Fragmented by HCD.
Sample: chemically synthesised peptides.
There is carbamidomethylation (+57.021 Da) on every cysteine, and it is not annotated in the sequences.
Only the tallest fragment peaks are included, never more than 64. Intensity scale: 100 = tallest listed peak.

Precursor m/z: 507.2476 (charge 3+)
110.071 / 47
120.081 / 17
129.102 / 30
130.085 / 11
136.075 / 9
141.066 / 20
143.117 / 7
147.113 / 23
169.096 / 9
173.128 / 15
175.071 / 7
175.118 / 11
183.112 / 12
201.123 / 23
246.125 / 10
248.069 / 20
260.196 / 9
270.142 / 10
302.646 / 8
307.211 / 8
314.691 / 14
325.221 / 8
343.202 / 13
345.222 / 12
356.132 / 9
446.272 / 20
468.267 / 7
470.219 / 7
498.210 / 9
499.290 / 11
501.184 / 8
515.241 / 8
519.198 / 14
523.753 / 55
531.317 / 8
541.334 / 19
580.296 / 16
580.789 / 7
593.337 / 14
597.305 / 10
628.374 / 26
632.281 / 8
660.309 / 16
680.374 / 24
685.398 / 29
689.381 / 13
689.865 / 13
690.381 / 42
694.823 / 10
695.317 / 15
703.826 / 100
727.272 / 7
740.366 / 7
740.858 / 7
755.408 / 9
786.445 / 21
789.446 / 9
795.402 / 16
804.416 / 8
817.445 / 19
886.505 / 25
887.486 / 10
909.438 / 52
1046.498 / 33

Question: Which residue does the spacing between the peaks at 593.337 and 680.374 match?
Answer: gap=87.037; residue=serine (S); residue mass=87.032

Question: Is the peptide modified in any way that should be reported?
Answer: No, none to report.

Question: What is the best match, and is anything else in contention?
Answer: ISCIHNDSFTGLR (confident, 99%)

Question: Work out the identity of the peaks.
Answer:
110.071: imm. H
120.081: imm. F
173.128: a2
175.118: y1
183.112: b2-H2O
201.123: b2
248.069: int SC
345.222: y3
446.272: y4
498.210: int SCIH
515.241: y9-NH3^2
523.753: y9^2
580.296: y10^2
593.337: y5
660.309: y11^2
680.374: y6
694.823: y12-H2O^2
695.317: y12-NH3^2
703.826: y12^2
795.402: y7
909.438: y8
1046.498: y9

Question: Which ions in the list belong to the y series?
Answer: y1, y3, y4, y5, y6, y7, y8, y9, y10, y11 and y12.

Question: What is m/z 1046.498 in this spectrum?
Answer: At m/z 1046.498: y9, corresponding to the last 9 residues (HNDSFTGLR), charge 1+.

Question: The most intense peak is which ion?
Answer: The m/z 703.826 peak is y12^2, meaning the last 12 residues (SCIHNDSFTGLR), charge 2+.

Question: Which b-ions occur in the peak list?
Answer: b2.